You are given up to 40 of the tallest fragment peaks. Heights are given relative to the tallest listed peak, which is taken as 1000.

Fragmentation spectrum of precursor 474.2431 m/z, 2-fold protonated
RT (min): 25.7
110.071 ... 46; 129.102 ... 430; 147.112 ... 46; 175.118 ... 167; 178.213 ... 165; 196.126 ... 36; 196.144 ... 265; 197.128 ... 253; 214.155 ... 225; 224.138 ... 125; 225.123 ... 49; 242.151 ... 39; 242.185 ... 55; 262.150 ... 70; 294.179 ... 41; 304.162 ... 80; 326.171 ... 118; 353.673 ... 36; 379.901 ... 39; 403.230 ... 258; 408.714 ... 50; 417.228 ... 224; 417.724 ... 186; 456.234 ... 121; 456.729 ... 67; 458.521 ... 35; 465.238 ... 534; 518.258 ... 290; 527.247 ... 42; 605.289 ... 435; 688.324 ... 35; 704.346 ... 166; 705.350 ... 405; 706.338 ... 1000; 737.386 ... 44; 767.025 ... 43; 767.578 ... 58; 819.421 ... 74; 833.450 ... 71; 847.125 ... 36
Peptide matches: {"QLTSDVER": "99%"}
Modifications: none; Chemical formula: C38H66N12O16; Bonds covered: 7 of 7; Species: Macaca mulatta; Neutral mass: 946.472 Da; Residues the ladder does not order: none
Marked peaks:
175.118: y1
304.162: y2
403.230: y3
518.258: y4
605.289: y5
706.338: y6
353.673: y6²⁺
819.421: y7
242.151: b2
688.324: y6-H2O
224.138: b2-H2O
225.123: b2-NH3
326.171: b3-NH3
527.247: b5-H2O
214.155: a2
465.238: prec-H2O²⁺

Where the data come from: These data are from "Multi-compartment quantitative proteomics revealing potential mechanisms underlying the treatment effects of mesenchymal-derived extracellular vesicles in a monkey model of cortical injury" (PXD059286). The sample was prepared from Macaca mulatta. Recorded for this sample: material: depleted plasma; health: cortical injury of primary motor cortex; time: 14 days after injury (before second infusion). Proteins were proteolysed with trypsin. Setup: Orbitrap Fusion Lumos, HCD.